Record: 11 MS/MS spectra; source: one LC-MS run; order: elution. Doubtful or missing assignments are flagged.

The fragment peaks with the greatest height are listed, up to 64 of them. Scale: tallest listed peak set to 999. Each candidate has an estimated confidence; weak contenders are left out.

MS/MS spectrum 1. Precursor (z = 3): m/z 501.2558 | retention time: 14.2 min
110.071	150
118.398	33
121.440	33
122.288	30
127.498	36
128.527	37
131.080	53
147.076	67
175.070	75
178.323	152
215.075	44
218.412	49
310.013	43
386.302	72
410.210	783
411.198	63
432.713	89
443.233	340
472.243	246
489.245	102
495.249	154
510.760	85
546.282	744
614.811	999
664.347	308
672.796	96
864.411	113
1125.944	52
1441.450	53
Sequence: SSVHARPGPYTSSR
Probability: 90%
Peak labels: 110.071 (imm. H), 147.076 (a2), 175.070 (b2), 410.210 (y11^3), 411.198 (b4), 432.713 (y8^2), 443.233 (y12^3), 472.243 (y13^3), 495.249 (p-H2O^3), 510.760 (y9^2), 546.282 (y10^2), 614.811 (y11^2), 664.347 (y12^2), 864.411 (y8)

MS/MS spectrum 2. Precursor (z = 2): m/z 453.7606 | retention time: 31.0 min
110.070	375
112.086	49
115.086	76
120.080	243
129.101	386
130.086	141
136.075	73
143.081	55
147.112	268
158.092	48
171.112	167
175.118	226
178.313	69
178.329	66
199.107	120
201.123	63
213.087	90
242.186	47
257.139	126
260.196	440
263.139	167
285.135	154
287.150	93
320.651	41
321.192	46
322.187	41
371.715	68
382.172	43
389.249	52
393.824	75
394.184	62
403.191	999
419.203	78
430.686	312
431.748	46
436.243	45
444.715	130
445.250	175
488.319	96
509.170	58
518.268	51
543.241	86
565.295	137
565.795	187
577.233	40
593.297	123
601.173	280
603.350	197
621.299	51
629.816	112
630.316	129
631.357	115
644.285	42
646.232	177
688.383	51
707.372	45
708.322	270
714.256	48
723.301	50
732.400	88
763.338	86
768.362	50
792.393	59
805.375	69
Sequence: FRDVLTR
Probability: 65%
Peak labels: 112.086 (imm. R-NH3), 120.080 (imm. F), 158.092 (y1-NH3), 175.118 (y1), 287.150 (b2-NH3), 371.715 (y6-NH3^2), 389.249 (y3), 419.203 (b3), 445.250 (p-NH3^2), 488.319 (y4), 518.268 (b4), 603.350 (y5), 631.357 (b5), 732.400 (b6)

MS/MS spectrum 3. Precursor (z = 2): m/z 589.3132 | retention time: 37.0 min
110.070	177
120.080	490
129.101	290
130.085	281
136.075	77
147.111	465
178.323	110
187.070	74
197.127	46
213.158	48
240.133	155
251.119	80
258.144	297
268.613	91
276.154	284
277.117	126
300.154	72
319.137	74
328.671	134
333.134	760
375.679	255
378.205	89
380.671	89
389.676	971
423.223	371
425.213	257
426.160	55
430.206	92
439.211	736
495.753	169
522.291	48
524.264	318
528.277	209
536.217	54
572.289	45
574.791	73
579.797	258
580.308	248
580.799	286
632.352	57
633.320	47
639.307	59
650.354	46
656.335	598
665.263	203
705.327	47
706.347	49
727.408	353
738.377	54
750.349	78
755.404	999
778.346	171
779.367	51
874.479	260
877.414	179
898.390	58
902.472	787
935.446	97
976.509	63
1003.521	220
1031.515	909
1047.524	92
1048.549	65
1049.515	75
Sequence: RELEQVFEK
Probability: 90%
Peak labels: 120.080 (imm. F), 129.101 (y1-H2O), 130.085 (y1-NH3), 147.111 (y1), 258.144 (y2-H2O), 276.154 (y2), 277.117 (int FE), 328.671 (b5^2), 378.205 (b6^2), 423.223 (y3), 522.291 (y4), 528.277 (b4), 580.308 (p-H2O^2), 580.799 (p-NH3^2), 633.320 (y5-NH3), 639.307 (b5-NH3), 650.354 (y5), 656.335 (b5), 727.408 (a6), 738.377 (b6-NH3), 755.404 (b6), 874.479 (a7), 902.472 (b7), 1003.521 (a8), 1031.515 (b8)

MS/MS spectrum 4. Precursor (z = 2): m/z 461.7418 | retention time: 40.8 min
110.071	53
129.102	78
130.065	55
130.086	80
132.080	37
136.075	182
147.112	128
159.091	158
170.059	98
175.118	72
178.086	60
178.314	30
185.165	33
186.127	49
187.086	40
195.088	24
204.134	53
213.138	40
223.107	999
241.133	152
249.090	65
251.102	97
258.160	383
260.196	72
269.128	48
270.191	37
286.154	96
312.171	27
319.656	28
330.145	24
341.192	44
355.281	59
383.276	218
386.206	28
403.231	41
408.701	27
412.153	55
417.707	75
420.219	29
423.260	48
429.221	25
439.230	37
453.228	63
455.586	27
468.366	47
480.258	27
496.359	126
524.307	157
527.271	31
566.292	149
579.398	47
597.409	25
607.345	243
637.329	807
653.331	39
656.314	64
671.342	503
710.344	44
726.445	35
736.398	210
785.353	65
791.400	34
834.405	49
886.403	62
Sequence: WVAYVER
Probability: 90%
Peak labels: 136.075 (imm. Y), 159.091 (imm. W), 175.118 (y1), 258.160 (a2), 286.154 (b2), 386.206 (y3-NH3), 403.231 (y3), 453.228 (p-NH3^2), 566.292 (y4), 637.329 (y5), 736.398 (y6)
Probably mixed in: RLIITEEWHGK [z=3] - 147.112 (y1), 204.134 (y2), 270.191 (b2), 341.192 (y3), 383.276 (b3), 496.359 (b4), 527.271 (y4), 597.409 (b5), 656.314 (y5), 726.445 (b6), 785.353 (y6), 886.403 (y7)

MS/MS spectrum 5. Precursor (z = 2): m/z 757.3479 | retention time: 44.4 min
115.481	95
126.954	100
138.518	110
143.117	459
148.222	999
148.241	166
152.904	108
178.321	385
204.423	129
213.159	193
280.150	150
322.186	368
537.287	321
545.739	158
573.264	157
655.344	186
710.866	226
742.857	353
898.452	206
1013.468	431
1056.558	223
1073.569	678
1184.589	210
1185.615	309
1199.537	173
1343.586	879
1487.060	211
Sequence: no reliable match

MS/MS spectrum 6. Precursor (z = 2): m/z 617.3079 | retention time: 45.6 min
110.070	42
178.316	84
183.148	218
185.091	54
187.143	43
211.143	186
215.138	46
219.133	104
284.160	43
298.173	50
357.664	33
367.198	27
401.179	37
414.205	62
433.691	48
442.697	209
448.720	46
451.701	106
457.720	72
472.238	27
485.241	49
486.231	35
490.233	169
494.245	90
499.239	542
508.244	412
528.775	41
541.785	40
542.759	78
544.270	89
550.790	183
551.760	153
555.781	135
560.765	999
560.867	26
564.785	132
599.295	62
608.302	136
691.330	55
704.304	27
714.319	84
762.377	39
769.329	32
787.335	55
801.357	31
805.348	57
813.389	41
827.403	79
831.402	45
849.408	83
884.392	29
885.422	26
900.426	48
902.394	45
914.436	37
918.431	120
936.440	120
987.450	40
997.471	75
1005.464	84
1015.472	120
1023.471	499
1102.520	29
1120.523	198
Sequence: IPSELDADAFR
Probability: 60%
Peak labels: 183.148 (a2), 185.091 (int PS), 211.143 (b2), 298.173 (b3), 551.760 (y10-H2O^2), 560.765 (y10^2), 608.302 (p-H2O^2), 918.431 (y8-H2O), 936.440 (y8), 1005.464 (y9-H2O), 1023.471 (y9), 1102.520 (y10-H2O), 1120.523 (y10)

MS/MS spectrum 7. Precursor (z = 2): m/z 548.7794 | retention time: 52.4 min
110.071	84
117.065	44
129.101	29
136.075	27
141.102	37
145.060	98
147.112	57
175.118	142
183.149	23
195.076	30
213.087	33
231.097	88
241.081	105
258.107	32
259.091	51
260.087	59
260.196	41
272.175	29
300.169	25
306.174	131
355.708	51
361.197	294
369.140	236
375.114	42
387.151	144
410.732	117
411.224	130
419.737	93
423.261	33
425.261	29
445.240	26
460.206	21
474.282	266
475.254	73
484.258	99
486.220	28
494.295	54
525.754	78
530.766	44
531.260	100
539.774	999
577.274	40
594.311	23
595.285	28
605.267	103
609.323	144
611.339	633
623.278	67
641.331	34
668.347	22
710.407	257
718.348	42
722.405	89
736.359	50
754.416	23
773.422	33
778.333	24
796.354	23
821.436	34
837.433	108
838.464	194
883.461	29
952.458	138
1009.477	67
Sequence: unidentified

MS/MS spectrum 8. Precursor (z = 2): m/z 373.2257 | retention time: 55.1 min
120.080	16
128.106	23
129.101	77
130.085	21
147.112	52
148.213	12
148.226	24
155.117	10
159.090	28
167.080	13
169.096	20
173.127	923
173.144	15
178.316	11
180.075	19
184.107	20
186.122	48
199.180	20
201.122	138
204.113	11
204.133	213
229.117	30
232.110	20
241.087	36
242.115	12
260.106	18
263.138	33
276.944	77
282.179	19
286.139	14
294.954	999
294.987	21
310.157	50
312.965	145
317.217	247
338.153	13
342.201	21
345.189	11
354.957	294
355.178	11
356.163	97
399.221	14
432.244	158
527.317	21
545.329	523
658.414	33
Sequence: SLLDLGK
Probability: 95%
Peak labels: 129.101 (y1-H2O), 130.085 (y1-NH3), 147.112 (y1), 173.127 (a2), 186.122 (y2-H2O), 201.122 (b2), 204.133 (y2), 229.117 (int LD), 286.139 (int DLG), 317.217 (y3), 342.201 (int LLD), 399.221 (int LDLG), 432.244 (y4), 527.317 (y5-H2O), 545.329 (y5), 658.414 (y6)

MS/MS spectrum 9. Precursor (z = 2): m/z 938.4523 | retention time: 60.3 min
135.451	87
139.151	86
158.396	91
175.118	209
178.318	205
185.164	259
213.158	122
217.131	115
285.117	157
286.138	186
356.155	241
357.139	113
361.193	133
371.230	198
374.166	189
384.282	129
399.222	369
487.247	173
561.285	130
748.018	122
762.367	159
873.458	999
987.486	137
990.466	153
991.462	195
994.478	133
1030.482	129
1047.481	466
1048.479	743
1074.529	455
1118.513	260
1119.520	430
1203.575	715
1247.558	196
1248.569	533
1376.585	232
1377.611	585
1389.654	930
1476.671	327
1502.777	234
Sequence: NSTALWESNPGMQTAIR
Probability: 90%
Peak labels: 175.118 (y1), 285.117 (b3-H2O), 356.155 (b4-H2O), 357.139 (b4-NH3), 374.166 (b4), 487.247 (b5), 873.458 (y8), 987.486 (y9), 1074.529 (y10), 1203.575 (y11), 1389.654 (y12)

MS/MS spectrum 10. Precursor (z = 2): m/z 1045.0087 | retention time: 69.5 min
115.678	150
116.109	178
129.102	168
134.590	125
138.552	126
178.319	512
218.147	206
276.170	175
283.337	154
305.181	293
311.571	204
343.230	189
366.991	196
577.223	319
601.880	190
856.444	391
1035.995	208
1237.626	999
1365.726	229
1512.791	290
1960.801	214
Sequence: DFDAGAFKPTIEEYSISAK
Probability: 90%
Peak labels: 129.102 (y1-H2O), 218.147 (y2), 276.170 (int FK), 305.181 (y3), 577.223 (b6), 856.444 (y16^2), 1035.995 (p-H2O^2), 1237.626 (y11), 1365.726 (y12), 1512.791 (y13)

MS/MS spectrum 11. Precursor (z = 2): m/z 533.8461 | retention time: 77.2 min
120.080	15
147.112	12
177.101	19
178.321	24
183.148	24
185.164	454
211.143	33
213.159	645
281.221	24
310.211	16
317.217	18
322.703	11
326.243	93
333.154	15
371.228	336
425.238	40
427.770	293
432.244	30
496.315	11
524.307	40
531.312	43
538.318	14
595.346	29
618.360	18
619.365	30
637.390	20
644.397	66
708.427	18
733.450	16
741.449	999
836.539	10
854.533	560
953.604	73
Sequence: IVLPLVDVAK
Probability: 99%
Peak labels: 147.112 (y1), 183.148 (int LP-CO), 185.164 (a2), 211.143 (int LP), 213.159 (b2), 310.211 (int VLP), 317.217 (y3), 322.703 (y6^2), 326.243 (b3), 371.228 (y7^2), 425.238 (int PLVD), 427.770 (y8^2), 432.244 (y4), 524.307 (int PLVDV), 531.312 (y5), 595.346 (int PLVDVA), 644.397 (y6), 741.449 (y7), 854.533 (y8), 953.604 (y9)

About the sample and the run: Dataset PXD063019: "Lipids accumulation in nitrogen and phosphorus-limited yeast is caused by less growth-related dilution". Organisms in this study: Yarrowia lipolytica and Rhodotorula toruloides. Experimental condition: strain: IFO0880; material: cells; method: label-free data-dependent acquisition, Orbitrap Fusion Lumos. Proteolytic enzyme: trypsin. These are HCD spectra.